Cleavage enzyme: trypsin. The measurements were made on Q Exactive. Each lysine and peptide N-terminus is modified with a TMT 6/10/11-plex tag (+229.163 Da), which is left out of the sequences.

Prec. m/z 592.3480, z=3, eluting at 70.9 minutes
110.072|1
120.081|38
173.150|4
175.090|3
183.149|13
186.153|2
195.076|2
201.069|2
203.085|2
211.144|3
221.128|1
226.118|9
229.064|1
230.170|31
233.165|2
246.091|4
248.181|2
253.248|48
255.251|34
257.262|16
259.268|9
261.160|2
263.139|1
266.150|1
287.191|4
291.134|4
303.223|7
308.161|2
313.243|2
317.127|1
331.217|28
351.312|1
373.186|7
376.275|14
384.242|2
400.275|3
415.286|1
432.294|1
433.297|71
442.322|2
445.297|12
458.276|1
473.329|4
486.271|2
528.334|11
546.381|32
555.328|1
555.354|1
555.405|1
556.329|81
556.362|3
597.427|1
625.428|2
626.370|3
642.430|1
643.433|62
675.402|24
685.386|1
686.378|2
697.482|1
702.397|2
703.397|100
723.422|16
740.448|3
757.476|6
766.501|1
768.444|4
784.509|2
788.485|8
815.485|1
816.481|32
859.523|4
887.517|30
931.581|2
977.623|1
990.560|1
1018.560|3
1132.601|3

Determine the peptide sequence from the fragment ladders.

At charge 3+, a precursor m/z of 592.3480 gives a neutral mass of 1774.022 Da.

From a start of water plus a proton (19.018), the y ions read from the C-terminal end:
y1 376.275: +357.257 = K(+229.16)
y2 433.297: +57.022 = G
y3 546.381: +113.084 = L/I
y4 643.433: +97.052 = P
y5 757.476: +114.043 = N
Delta (MH+ - last y): 1017.55 = residues not identified by this step

b series, reading in from the N-terminus, initial value a proton (1.007):
b1 331.217: +330.210 = T with the terminal +229.16
b3 556.329: +225.112 = a gap that could be P + Q
b4 703.397: +147.068 = F
b5 816.481: +113.084 = L/I
b6 887.517: +71.036 = A
b7 1018.560: +131.043 = M
b8 1132.601: +114.041 = N

Together the steps give T[225.112]FLAMNPLGK, with each open stretch written as its mass. Each L may be isoleucine.

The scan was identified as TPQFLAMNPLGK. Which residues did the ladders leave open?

PQ accounts for the 225.112 gap (calc. 225.111).
The whole peptide comes to 1774.022 Da, against 1774.022 measured.

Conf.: 0.99
Matched peaks:
703.397  b4
556.329  b3
433.297  y2
643.433  y4
120.081  immonium F
816.481  b5
546.381  y3
230.170  intact tag
887.517  b6
331.217  b1
675.402  a4
376.275  y1
183.149  int. PL-28
528.334  a3
226.118  int. PQ
788.485  a5
373.186  int. PQF
303.223  a1
757.476  y5
246.091  int. MN
859.523  a6
400.275  a2
1018.560  b7
175.090  int. AM-28
740.448  y5-17
1132.601  b8
211.144  int. PL
233.165  int. FL-28
486.271  int. PQFL
261.160  int. FL
203.085  int. AM
317.127  int. AMN
685.386  b4-18
990.560  a7
415.286  y2-18